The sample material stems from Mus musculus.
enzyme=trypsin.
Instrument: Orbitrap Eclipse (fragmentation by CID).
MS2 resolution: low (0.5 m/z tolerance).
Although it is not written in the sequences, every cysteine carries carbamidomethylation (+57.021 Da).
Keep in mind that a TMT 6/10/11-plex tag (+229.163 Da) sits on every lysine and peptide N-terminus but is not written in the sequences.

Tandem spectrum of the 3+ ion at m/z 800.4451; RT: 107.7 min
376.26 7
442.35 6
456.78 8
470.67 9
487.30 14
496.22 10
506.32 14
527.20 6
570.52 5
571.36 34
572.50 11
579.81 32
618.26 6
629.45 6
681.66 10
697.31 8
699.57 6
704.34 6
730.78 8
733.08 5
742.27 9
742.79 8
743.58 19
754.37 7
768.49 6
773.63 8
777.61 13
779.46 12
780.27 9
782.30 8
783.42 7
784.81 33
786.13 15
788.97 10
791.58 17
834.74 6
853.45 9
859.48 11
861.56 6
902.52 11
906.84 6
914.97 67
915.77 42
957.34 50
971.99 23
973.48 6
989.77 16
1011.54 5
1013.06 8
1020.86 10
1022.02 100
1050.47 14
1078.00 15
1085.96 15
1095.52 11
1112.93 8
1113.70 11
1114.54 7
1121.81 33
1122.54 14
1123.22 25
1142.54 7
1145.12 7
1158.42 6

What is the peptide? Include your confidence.
AGEPLGVTFRVENNDLVIAR - 99%

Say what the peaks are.
487.30: b3, 571.36: y5, 572.50: y5 isotope, 629.45: b10 2+, 681.66: y18 3+, 697.31: b5, 743.58: b12 2+, 754.37: b6, 791.58: b13-H2O 2+, 853.45: b7, 914.97: b15 2+, 957.34: y17 2+, 971.99: b16 2+, 1022.02: y18 2+, 1050.47: y19 2+, 1078.00: b18 2+, 1142.54: y10

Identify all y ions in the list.
y5, y10, y17, y18 and y19.

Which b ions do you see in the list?
b3, b5, b6, b7, b10, b12, b15, b16 and b18.

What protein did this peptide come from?
Protein PALS2 (Pals2, Q9JLB0), residues 136 to 155.